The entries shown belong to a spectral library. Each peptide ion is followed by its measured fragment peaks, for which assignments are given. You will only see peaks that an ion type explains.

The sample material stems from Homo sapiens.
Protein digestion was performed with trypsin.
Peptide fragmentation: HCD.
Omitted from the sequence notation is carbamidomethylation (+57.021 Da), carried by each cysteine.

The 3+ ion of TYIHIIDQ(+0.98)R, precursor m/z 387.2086
110.0718: 152 imm(H)
136.0759: 164 imm(Y)
158.0927: 14 y1-NH3
175.1192: 141 y1
223.1555: 142 internal IH-CO
237.1236: 675 a2
247.1081: 16 b2-H2O
251.1505: 469 internal IH
265.1185: 47 b2
286.1513: 37 y2-H2O
287.1337: 29 y2-NH3
304.1619: 999 y2
364.2346: 132 internal IHI
391.7116: 125 y6++
402.1616: 14 y3-NH3
414.2141: 120 internal YIH
419.1889: 103 y3
448.2541: 48 y7++
479.2619: 151 internal HIID
487.2662: 15 a4
497.2519: 12 b4-H2O
515.2616: 44 b4
527.2990: 31 internal YIHI
529.7858: 21 y8++
532.2734: 249 y4
628.3436: 21 b5
645.3577: 489 y5
782.4164: 105 y6
Probability: 0.99